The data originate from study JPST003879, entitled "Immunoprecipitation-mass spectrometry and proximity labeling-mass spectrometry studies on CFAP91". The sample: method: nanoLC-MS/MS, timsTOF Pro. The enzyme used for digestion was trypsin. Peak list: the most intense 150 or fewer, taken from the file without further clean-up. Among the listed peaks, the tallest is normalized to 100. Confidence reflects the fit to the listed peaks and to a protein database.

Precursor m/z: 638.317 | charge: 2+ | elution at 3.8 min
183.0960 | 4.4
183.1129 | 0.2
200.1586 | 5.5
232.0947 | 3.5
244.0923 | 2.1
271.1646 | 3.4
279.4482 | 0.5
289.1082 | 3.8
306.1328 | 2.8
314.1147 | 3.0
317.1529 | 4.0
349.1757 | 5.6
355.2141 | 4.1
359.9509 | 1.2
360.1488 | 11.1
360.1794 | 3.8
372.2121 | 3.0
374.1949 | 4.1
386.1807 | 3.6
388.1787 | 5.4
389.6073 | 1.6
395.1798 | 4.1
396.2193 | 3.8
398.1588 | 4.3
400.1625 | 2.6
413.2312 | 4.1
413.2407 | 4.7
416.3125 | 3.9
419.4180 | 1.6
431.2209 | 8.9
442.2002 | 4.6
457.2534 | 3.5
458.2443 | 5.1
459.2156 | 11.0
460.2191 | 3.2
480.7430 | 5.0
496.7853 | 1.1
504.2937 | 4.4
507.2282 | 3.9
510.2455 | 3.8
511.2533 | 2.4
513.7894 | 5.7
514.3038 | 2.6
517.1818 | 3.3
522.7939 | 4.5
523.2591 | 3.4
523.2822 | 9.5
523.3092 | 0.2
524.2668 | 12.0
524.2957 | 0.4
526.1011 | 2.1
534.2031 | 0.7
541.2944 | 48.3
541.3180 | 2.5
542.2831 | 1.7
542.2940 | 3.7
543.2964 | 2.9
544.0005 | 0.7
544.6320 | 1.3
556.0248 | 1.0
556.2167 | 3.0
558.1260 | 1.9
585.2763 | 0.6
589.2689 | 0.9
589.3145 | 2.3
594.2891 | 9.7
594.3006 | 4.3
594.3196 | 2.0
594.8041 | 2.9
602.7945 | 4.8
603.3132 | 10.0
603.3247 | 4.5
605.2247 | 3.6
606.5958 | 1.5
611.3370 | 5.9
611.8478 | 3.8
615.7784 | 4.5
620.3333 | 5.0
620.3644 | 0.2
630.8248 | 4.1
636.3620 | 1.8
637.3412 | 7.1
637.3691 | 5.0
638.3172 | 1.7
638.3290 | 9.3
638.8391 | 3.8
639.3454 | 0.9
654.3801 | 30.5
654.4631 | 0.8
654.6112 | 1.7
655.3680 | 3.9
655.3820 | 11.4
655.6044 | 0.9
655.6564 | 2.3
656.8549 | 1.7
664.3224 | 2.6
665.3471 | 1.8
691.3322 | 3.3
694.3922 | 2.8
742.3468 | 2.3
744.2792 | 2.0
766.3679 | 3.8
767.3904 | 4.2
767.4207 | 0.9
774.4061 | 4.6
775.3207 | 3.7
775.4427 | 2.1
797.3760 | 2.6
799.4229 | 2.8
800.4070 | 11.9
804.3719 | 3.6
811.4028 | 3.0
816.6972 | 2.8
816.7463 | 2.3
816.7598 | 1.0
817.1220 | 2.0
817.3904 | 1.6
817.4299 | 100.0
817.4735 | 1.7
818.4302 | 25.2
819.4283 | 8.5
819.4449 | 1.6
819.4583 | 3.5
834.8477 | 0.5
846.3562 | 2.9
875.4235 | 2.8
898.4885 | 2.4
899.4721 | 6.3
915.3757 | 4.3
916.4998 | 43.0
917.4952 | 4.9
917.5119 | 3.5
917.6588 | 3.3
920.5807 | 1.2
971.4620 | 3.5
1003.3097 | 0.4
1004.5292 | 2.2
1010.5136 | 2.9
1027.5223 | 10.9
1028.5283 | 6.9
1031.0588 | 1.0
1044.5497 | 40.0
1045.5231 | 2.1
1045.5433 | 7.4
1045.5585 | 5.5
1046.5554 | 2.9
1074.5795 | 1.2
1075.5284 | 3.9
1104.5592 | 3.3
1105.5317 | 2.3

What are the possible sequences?
AC[Carbamidomethyl]QVYIQHTR, 99%

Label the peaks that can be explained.
413.2312 = y3+, 523.2822 = y4-H2O+, 524.2668 = y4-NH3+, 541.2944 = y4+, 542.2940 = y4+ M+1, 594.2891 = y9-NH3++, 602.7945 = y9++, 636.3620 = y5-H2O+, 638.3172 = precursor++, 654.3801 = y5+, 799.4229 = y6-H2O+, 800.4070 = y6-NH3+, 817.4299 = y6+, 818.4302 = y6+ M+1, 819.4283 = y6+ M+2, 898.4885 = y7-H2O+, 899.4721 = y7-NH3+, 916.4998 = y7+, 917.4952 = y7+ M+1, 1027.5223 = y8-NH3+, 1028.5283 = y8-NH3+ M+1, 1044.5497 = y8+, 1045.5585 = y8+ M+1, 1046.5554 = y8+ M+2

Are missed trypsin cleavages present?
Missed sites: 0.

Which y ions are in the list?
y3, y4, y5, y6, y7, y8 and y9.

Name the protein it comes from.
Protein flightless-1 homolog (Flii, Q9JJ28), residues 1225 to 1234.

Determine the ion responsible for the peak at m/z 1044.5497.
m/z 1044.5497, ion y8+, the last 8 residues (QVYIQHTR), charge 1+.